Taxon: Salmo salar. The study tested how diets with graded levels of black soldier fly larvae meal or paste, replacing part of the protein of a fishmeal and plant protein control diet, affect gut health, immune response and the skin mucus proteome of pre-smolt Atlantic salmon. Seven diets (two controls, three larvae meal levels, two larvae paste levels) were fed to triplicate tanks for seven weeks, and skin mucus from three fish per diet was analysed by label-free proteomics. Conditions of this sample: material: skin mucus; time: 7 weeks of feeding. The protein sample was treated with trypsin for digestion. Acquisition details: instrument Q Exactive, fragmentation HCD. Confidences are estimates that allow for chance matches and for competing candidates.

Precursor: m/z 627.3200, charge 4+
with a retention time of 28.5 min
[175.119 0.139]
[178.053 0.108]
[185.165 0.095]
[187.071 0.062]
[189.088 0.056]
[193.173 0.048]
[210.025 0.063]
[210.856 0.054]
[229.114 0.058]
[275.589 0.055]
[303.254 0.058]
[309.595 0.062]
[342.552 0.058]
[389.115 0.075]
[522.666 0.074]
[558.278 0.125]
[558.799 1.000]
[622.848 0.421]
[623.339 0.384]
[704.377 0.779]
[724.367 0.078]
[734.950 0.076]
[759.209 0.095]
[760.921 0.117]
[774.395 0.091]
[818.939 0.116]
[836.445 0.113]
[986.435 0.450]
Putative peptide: WNRTPSEDLYKPLRAEGGNFR (strong)
Modified residues: none | Chemical formula: C111H168N34O33 | Precursor mass error: -0.2 ppm | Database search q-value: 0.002 | Taxon: Salmo salar | Observed mass: 2505.251 Da | Order taken from the database: W1-T4, P5-D8, P12-F20
Peaks accounted for: 175.119: y1 | 558.799: y10(2+) | 622.848: y11(2+) | 704.377: y12(2+) | 760.921: y13(2+) | 558.278: b4 | 986.435: b8 | 187.071: EG internal